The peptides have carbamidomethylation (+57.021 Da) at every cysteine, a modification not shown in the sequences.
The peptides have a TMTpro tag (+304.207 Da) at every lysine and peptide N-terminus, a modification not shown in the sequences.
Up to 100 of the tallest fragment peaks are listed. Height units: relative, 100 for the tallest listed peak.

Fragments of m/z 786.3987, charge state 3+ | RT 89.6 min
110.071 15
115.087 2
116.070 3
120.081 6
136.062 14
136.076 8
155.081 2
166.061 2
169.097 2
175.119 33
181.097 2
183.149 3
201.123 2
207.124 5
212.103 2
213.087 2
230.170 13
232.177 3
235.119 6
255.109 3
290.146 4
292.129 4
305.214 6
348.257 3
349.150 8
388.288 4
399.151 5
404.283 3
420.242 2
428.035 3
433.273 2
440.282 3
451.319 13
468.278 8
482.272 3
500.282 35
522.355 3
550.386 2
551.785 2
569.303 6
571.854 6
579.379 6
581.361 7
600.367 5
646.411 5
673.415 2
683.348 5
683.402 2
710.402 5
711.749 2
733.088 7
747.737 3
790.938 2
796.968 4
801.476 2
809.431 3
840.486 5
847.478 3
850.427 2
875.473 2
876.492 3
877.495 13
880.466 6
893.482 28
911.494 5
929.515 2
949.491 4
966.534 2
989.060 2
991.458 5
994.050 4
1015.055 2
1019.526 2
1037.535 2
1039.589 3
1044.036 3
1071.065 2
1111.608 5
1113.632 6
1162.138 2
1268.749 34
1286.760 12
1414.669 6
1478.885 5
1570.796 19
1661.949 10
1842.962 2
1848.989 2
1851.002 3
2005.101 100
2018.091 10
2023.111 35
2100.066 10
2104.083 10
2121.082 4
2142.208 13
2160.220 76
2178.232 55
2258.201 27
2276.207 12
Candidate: YIEKGS[Phospho]PLNS[Phospho]PLDR
Certainty: 99%
Runners-up: n/a
Chemical formula: C86[13C]14H165N21[15N]4O35P2
Calculated monoisotopic mass: 2356.1726 Da
Mass error: +0.7 ppm
Backbone bonds with an ion: 9 of 13
Source protein: RCG59981 (Elfn2, A6HSL8)
Residues: 663-676
Organism: Rattus norvegicus
Residues whose order the peaks leave open: P7-S10, P11-L12
Annotated peaks:
mz,ion
500.282,y4
1268.749,b6-H3PO4
175.119,y1
893.482,y8-H3PO4
136.076,Y immonium
468.278,b1
581.361,b2
571.854,b4++
569.303,y5-H3PO4
305.214,whole tag
880.466,b10-H3PO4++
683.348,y6-H3PO4
991.458,y8
600.367,b5++
710.402,b3
1478.885,b8-H3PO4
796.968,b9-H3PO4++
290.146,y2
440.282,a1
482.272,y4-H2O
683.402,b7-H3PO4++

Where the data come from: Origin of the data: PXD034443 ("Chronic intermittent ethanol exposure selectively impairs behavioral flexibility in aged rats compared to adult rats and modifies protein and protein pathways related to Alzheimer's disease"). Species: Rattus norvegicus. Proteins were digested with trypsin. The spectra were recorded on Q Exactive HF.